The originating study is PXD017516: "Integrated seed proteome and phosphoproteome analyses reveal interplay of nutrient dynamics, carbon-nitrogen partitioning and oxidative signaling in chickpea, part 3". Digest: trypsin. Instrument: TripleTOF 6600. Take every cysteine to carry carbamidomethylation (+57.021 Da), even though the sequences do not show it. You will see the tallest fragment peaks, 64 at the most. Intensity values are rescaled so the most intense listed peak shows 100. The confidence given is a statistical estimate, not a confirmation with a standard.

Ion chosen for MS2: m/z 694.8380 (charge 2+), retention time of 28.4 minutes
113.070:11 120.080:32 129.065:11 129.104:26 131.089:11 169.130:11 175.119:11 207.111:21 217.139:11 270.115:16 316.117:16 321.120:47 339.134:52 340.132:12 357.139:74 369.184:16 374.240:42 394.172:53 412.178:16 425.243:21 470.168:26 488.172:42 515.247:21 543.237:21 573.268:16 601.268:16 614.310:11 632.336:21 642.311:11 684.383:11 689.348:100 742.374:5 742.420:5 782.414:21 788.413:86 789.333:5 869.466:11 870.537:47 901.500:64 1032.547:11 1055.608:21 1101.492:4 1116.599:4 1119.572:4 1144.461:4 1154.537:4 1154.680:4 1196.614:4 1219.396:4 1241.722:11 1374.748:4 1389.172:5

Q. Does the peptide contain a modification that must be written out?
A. Yes - cyclisation to pyroglutamate on the N-terminus.

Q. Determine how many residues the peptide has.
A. Number of residues: 13.

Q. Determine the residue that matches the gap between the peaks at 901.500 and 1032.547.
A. That is a gap of 131.047, so it matches methionine (M) (residue mass 131.040).

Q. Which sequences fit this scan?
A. {"(-17.03)-QASSMIVGEENIK": 0.99}

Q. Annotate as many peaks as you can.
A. 374.240 y3; 632.336 y5; 689.348 y6; 788.413 y7; 901.500 y8; 1032.547 y9; 1119.572 y10; 357.139 b4; 488.172 b5; 601.268 b6; 129.104 y1-H2O; 614.310 y5-H2O; 339.134 b4-H2O; 470.168 b5-H2O; 573.268 a6